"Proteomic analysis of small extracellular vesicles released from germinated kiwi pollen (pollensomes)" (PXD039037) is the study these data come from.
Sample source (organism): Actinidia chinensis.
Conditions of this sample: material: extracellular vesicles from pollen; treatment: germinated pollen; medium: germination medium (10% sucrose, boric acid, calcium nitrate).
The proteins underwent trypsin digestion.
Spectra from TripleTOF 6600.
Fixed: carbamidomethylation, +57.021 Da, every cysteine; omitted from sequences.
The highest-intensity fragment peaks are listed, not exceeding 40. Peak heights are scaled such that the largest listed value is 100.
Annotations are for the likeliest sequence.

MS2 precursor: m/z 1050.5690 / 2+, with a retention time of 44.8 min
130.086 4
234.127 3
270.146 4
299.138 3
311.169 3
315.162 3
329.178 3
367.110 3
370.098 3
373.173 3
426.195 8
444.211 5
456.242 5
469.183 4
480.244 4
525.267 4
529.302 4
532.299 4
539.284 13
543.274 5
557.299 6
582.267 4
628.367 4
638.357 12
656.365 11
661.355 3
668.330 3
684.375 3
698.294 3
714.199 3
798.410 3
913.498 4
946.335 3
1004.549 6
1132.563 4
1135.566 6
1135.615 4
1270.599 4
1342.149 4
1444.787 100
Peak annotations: 661.36 y6, 1004.55 y9, 1135.57 y10, 1444.79 y13, 373.17 b4, 444.21 b5, 557.30 b6, 656.37 b7, 130.09 y1-17, 913.50 y17-17^2, 426.20 b5-18, 539.28 b6-18, 638.36 b7-18, 529.30 a6, 628.37 a7
Sequence: TVGDAIVPLVMPFVEANISK
P(correct): 90%
Other contenders: none
Precursor mass error: -4.9 ppm
Intensity explained: 70%
Backbone bonds with an ion: 7 of 19
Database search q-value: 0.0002
Source protein: Importin subunit beta-1 like (CEY00_Acc03004, A0A2R6RRQ2)
Position in protein: 360-379
Organism: Actinidia chinensis
Measured neutral mass: 2099.123 Da